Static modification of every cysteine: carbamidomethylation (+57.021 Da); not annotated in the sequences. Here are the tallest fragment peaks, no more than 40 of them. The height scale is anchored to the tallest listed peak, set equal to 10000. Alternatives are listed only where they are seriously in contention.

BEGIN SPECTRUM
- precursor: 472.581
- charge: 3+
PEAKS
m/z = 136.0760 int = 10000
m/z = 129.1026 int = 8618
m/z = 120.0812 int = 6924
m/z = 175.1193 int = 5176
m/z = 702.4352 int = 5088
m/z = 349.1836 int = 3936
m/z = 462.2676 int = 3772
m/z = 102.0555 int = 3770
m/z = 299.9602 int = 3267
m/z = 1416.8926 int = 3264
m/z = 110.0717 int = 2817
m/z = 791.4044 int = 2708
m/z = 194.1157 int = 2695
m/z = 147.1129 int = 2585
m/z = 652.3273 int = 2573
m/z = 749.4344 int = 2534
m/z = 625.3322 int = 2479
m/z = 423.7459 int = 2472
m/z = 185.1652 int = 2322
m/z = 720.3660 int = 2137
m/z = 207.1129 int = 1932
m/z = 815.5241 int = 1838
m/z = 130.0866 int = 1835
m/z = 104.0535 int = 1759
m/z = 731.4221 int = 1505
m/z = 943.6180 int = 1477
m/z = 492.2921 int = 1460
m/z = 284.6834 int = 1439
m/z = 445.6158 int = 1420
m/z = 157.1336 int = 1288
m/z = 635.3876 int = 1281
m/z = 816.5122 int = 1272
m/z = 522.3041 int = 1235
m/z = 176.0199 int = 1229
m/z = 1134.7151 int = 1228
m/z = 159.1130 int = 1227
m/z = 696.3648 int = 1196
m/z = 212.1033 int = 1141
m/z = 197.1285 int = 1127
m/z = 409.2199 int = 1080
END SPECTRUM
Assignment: YRESLAAYLSSR
Probability correct: 0.90
PTMs: none; Bonds covered: 5 of 11; Taxon: Trypanosoma brucei; Residues the ladder does not order: Y1-A6
Peak annotations: 136.0760 = immonium Y, 175.1193 = y1, 349.1836 = y3, 462.2676 = y4, 102.0555 = immonium E, 791.4044 = b7, 625.3322 = y5, 720.3660 = b6, 696.3648 = y6

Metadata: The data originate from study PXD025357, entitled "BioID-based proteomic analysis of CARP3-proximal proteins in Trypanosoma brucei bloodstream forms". Sample from Trypanosoma brucei. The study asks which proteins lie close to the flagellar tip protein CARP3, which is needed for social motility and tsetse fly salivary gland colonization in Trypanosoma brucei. Experimental condition: material: cells; time: bloodstream form. For digestion, trypsin was used. The mass spectrometer was Q Exactive. Fragment peaks have been charge-reduced to 1+ wherever their charge could be determined.